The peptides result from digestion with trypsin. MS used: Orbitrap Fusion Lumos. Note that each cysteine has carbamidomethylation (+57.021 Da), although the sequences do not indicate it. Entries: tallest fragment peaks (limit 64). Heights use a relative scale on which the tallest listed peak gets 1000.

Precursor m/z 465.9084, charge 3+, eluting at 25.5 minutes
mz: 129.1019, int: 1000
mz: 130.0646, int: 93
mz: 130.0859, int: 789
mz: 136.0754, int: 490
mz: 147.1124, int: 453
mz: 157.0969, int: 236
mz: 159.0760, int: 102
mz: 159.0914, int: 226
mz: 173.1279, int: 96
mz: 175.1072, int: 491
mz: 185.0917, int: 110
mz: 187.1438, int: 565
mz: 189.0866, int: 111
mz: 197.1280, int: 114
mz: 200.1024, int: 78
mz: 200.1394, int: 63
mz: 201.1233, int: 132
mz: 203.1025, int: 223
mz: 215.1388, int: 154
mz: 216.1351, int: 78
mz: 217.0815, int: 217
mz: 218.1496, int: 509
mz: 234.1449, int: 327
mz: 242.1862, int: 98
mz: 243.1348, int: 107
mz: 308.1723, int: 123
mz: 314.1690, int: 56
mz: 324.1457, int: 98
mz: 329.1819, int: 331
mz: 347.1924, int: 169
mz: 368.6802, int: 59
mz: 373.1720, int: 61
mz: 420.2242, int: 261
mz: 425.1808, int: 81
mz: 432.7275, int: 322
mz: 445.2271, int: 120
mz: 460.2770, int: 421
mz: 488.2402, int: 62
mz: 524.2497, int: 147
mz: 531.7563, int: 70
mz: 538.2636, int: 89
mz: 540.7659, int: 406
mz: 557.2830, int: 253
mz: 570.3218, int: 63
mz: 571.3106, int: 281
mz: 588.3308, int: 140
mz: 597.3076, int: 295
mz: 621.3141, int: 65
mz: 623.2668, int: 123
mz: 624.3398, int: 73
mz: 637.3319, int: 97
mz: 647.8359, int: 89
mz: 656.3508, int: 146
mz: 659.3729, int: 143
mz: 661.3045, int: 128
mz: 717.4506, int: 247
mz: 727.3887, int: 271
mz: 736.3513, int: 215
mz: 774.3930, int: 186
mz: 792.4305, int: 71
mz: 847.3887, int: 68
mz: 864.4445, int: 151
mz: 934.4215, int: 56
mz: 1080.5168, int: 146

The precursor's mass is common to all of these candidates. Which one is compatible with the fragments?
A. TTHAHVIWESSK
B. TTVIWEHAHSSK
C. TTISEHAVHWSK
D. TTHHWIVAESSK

C = TTISEHAVHWSK.

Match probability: 90%
Labelled peaks: 147.1124: y(1), 234.1449: y(2), 420.2242: y(3), 557.2830: y(4), 656.3508: y(5), 727.3887: y(6), 864.4445: y(7), 432.7275: y(7)++, 1080.5168: y(9), 540.7659: y(9)++, 597.3076: y(10)++, 647.8359: y(11)++, 203.1025: b(2), 129.1019: y(1)-H2O, 130.0859: y(1)-NH3, 216.1351: y(2)-H2O, 488.2402: y(8)-H2O++, 531.7563: y(9)-H2O++, 185.0917: b(2)-H2O, 175.1072: a(2), 308.1723: internal HAV, 425.1808: internal SEHA, 445.2271: internal HAVH, 159.0914: immonium W